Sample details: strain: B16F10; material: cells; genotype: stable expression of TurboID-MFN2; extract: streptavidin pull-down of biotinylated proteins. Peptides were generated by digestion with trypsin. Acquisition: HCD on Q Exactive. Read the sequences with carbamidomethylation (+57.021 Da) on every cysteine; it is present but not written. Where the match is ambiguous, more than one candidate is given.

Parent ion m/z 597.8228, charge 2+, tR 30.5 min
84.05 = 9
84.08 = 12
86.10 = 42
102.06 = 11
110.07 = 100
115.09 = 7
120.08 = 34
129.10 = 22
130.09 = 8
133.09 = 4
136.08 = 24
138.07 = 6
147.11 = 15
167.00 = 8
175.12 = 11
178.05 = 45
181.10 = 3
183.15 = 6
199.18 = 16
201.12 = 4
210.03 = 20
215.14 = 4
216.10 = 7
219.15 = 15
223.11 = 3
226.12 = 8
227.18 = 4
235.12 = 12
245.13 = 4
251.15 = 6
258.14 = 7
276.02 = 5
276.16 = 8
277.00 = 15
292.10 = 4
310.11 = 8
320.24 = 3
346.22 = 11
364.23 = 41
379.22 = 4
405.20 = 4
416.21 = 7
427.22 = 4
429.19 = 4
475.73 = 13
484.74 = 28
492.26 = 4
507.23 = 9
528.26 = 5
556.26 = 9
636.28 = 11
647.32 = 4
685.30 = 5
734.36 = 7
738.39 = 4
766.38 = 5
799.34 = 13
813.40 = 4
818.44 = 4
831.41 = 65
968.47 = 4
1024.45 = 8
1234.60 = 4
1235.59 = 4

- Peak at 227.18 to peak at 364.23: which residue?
  gap=137.05; residue=histidine (H); residue mass=137.06

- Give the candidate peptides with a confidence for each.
  LLHPSLEEEK
Chance of being right: 0.99
Lower-ranked matches: n/a

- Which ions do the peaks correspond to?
  84.05 imm(E-18) | 84.08 imm(K-17) | 86.10 imm(L/I) | 102.06 imm(E) | 110.07 imm(H) | 129.10 y1-18 | 130.09 y1-17 | 147.11 y1 | 199.18 a2 | 201.12 SL internal | 227.18 b2 | 235.12 HP internal | 251.15 LH internal | 258.14 y2-18 | 276.16 y2 | 346.22 b3-18 | 364.23 b3 | 405.20 y3 | 416.21 y7^2+ | 427.22 PSLE internal | 475.73 y8-18^2+ | 484.74 y8^2+ | 556.26 PSLEE internal | 647.32 y5 | 685.30 PSLEEE internal | 734.36 y6 | 813.40 y7-18 | 831.41 y7 | 968.47 y8

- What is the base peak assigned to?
  m/z 110.07 is due to imm(H), that is, the immonium ion of histidine.

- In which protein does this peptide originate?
  Small ribosomal subunit protein eS27-like (Rps27l, Q6ZWY3), residues 7 to 16.

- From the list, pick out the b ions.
  b2 and b3.

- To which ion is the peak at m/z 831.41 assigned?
  The peak at m/z 831.41 is y7: the last 7 residues (PSLEEEK), charge 1+.